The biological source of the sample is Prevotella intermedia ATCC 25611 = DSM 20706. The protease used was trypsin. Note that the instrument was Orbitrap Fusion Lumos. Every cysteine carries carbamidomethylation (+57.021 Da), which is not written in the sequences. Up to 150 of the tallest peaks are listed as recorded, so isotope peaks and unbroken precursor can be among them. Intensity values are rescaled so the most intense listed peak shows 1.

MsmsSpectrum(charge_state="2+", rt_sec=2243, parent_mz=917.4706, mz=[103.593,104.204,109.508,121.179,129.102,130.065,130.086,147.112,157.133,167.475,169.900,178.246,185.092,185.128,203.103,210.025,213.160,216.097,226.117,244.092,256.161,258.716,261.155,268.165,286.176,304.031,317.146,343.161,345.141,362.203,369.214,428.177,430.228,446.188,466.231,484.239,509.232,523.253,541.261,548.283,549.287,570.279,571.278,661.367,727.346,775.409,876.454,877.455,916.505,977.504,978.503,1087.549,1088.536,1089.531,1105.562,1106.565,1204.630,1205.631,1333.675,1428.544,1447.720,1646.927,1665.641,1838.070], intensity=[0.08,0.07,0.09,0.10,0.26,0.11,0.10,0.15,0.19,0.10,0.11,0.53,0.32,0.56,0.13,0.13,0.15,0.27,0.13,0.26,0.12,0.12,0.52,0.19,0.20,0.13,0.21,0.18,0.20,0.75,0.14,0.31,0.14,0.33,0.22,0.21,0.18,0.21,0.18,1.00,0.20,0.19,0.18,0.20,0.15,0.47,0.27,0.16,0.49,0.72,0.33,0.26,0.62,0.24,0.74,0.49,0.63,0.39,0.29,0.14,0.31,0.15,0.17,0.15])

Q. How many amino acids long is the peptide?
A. 16 residues.

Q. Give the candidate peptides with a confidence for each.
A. LATTNEVQTTNLWTNK
Est. probability: 0.99

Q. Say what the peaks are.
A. y1+ (147.112), y2+ (261.155), y3+ (362.203), y4+ (548.283), y5+ (661.367), y6+ (775.409), y7+ (876.454), y8+ (977.504), y9+ (1105.562), y10+ (1204.630), y11+ (1333.675), y12+ (1447.720), b2+ (185.128), b3+ (286.176), y1-H2O+ (129.102), y1-NH3+ (130.086), y9-H2O+ (1087.549), y9-NH3+ (1088.536), b3-H2O+ (268.165), b4-H2O+ (369.214), b5-NH3+ (484.239), a2+ (157.133), TT-H2O internal (185.092), TT internal (203.103), TN internal (216.097), NE internal (244.092), TTN internal (317.146), NEV internal (343.161), TNE internal (345.141), VQTT internal (430.228), TTNE internal (446.188), y4+ isotope (549.287), y7+ isotope (877.455), y8+ isotope (978.503), y9-NH3+ isotope (1089.531), y9+ isotope (1106.565), y10+ isotope (1205.631)

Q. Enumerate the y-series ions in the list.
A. y1, y2, y3, y4, y5, y6, y7, y8, y9, y10, y11 and y12.

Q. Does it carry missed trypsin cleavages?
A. The peptide contains none.

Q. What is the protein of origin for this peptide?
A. TonB-dependent receptor (CTM50_11335, A0A2D3NDY6), residues 266 to 281; the same sequence is also encoded elsewhere (other genes: 2).

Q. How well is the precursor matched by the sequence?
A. A theoretical m/z of 917.4707 puts the error at -0.1 ppm.